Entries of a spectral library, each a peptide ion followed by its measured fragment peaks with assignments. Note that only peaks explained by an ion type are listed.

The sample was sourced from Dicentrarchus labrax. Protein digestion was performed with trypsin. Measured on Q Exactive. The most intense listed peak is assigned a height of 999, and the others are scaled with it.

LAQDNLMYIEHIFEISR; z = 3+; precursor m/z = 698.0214
157.134 850 a2
158.092 257 y1-NH3
175.119 476 y1
185.128 455 b2
343.161 435 int(DNL)
375.235 303 y3
504.278 228 y4
651.347 999 y5
764.430 860 y6
901.488 760 y7
1030.531 898 y8
1143.617 690 y9
1306.675 778 y10
1437.715 442 y11
Chance of being right: 0.99

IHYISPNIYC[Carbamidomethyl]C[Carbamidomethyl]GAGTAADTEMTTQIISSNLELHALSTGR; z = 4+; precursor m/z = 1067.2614
324.100 158 int(YC[Carbamidomethyl])
325.187 200 int(PNI)
343.200 130 int(TQI)
378.090 163 int(C[Carbamidomethyl]C[Carbamidomethyl]G)
412.218 268 int(ISPN)
414.213 888 b3
420.220 642 y4
449.125 146 int(C[Carbamidomethyl]C[Carbamidomethyl]GA)
470.257 110 int(NLEL)
527.297 357 b4
533.304 395 y5
596.318 333 b5-H2O
604.342 761 y6
614.329 487 b5
741.397 588 y7
825.424 840 b7
854.484 417 y8
920.495 213 y17++
938.507 940 b8
971.018 145 y18++
983.528 359 y9
1036.541 179 y19++
1096.613 156 y10
1101.573 659 b9
1151.584 173 y21++
1210.655 301 y11
1244.616 391 y23++
1261.603 188 b10
1262.611 215 b10 M+1
1280.146 183 y24++
1297.683 386 y12
1298.688 394 y12 M+1
1359.161 188 y26++
1384.719 999 y13
1497.801 716 y14
1610.885 426 y15
Chance of being right: 0.99

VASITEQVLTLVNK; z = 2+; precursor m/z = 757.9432
129.102 331 y1-H2O
130.086 73 y1-NH3
143.118 611 a2
147.113 192 y1
159.076 99 int(AS)
171.113 846 b2
173.129 703 int(SI-CO)
185.165 80 int(VL-CO)
187.144 94 int(IT-CO)
197.129 100 int(IT-H2O)
201.123 207 int(SI)
213.160 89 int(VL)
215.139 207 int(IT)
228.134 71 int(QV)
231.097 134 int(TE)
240.134 999 b3-H2O
244.129 112 y2-NH3
258.108 77 int(EQ)
258.145 771 b3
261.156 788 y2
284.160 143 int(SIT-H2O)
302.171 162 int(SIT)
353.217 180 b4-H2O
359.157 190 int(TEQ)
360.224 393 y3
427.292 75 int(VLTL)
454.266 78 b5-H2O
458.225 129 int(TEQV)
473.308 391 y4
574.356 572 y5
687.440 657 y6
711.365 90 b7-H2O
786.507 439 y7
897.541 135 y8-NH3
914.567 411 y8
1043.609 390 y9
1127.634 72 y10-NH3
1144.658 805 y10
1257.735 69 y11
1344.770 162 y12
Chance of being right: 0.99